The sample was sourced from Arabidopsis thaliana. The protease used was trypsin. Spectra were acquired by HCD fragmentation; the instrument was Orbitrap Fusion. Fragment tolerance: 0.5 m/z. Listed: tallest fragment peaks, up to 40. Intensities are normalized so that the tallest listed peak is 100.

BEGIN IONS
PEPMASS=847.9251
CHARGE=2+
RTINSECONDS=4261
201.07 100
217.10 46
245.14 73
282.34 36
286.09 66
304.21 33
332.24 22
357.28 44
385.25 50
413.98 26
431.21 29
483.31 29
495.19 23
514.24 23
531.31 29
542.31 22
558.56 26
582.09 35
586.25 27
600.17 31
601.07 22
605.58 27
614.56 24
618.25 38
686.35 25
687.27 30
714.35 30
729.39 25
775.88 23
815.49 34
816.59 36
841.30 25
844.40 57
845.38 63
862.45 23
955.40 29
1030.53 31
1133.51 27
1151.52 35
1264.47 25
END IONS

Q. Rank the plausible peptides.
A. SESVSQSQSSSGLVSLL
Match confidence: firm, 99%

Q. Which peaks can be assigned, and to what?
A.
245.14: y2
286.09: b3-18
385.25: b4-18
217.10: b2
618.25: b6
1151.52: b12
304.21: b3
600.17: b6-18
687.27: b7-18
431.21: y4
1133.51: b12-18
1264.47: b13
862.45: y9
332.24: y3

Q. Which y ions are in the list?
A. y2, y3, y4 and y9.

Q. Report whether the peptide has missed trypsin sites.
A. No missed cleavages.